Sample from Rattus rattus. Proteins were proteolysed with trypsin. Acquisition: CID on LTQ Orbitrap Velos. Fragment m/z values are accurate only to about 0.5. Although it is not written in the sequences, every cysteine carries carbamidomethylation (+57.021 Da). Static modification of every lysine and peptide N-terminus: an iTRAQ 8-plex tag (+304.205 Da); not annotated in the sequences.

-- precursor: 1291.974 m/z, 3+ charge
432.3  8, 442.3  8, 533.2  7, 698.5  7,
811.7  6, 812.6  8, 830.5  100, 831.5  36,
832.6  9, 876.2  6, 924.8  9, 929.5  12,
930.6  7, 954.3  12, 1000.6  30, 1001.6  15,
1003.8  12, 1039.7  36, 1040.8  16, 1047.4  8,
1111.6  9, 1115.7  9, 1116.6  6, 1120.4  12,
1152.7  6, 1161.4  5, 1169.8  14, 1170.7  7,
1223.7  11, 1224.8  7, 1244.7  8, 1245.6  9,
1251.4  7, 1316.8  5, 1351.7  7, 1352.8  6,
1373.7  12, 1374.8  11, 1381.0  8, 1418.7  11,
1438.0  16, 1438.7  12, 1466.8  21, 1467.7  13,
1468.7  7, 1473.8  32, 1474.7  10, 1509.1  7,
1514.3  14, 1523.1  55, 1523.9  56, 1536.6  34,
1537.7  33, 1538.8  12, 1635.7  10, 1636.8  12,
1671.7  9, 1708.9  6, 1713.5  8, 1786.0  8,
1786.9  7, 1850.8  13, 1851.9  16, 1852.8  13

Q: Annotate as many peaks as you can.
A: 432.3 = y(3) +PCR, 533.2 = y(4) +T, 830.5 = y(7) +PSI, 929.5 = y(8) +V, 1000.6 = y(9) +A, 1115.7 = y(10) +D, 1244.7 = y(11) +E, 1373.7 = y(12) +E, 1536.6 = y(13) +Y, 1635.7 = y(14) +V, 1850.8 = y(16) +SQ, 442.3 = b(1) +H, 698.5 = b(3) +QQ, 811.7 = b(4) +L, 1039.7 = b(6) +LD, 1152.7 = b(7) +L, 1223.7 = b(8) +A, 1351.7 = b(9) +Q, 1466.8 = b(10) +D, 876.2 = b(12)(2+) +HF, 1120.4 = b(17)(2+), 1169.8 = b(18)(2+) +V, 1251.4 = b(19)(2+) +Y, 1438.0 = b(22)(2+) +EED, 1523.1 = b(24)(2+) +AV, 1671.7 = b(27)(2+) +PSI, 812.6 = y(7)-H2O, 1003.8 = b(15)-H2O(2+), 831.5 = y(7)+i, 930.6 = y(8)+i, 1001.6 = y(9)+i, 1040.8 = b(6)+i, 1116.6 = y(10)+i, 1224.8 = b(8)+i, 1374.8 = y(12)+i, 1467.7 = b(10)+i, 1537.7 = y(13)+i, 1636.8 = y(14)+i, 1851.9 = y(16)+i

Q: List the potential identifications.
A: HQQLLDLAQDHFSSVSQVYEEDAVPSITPCR
Posterior probability: 99%
Other candidates: none found

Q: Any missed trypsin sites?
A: None present.

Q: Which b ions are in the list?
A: b1, b3, b4, b6, b7, b8, b9, b10, b12, b17, b18, b19, b22, b24 and b27.

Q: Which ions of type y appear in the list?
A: y3, y4, y7, y8, y9, y10, y11, y12, y13, y14 and y16.